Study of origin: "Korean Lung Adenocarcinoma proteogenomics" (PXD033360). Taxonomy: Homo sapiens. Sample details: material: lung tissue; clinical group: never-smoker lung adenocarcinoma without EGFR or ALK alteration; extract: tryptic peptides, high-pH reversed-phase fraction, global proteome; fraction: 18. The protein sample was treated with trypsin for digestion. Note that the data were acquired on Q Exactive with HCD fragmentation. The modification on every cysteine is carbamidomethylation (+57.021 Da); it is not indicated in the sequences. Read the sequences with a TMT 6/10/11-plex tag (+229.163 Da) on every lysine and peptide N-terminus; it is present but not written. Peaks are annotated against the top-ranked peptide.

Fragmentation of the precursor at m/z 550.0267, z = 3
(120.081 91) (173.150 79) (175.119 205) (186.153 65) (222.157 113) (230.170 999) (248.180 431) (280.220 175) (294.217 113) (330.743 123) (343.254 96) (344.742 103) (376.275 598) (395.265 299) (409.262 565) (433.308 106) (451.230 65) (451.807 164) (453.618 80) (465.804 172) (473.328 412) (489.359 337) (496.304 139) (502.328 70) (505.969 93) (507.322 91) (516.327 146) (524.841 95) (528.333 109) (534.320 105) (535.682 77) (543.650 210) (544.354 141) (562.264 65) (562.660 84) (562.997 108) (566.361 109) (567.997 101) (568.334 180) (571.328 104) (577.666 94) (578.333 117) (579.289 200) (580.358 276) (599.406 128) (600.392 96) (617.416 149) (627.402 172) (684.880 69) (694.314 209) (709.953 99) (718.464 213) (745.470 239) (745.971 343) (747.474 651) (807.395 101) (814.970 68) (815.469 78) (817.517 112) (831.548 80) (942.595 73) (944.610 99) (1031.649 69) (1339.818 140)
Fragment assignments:
y1 +K 376.275
y2 +I 489.359
y3 +Q 617.416
y4 +T 718.464
y5 +L 831.548
b1++ +K 294.217
b2++ +T 344.742
b3 +E 817.517
b3++ 409.262
b4++ +L 465.804
b5 +T 1031.649
b5++ 516.327
b6++ +Q 580.358
y3-H2O 599.406
y3-NH3 600.392
b5-H2O++ 507.322
prec-NH3+++ 544.354
whole tag 230.170
Peptide call: KTELTQIK - 99%
Molecular formula: C66[13C]12H137N14[15N]3O20
Calculated mass: 1647.0539 Da
Matched intensity: 39%
Bond coverage: 7 of 7
Taxon: Homo sapiens
Observed mass: 1647.058 Da
Cleavage: one end was not made by the enzyme
Order not fixed by the main ion series: none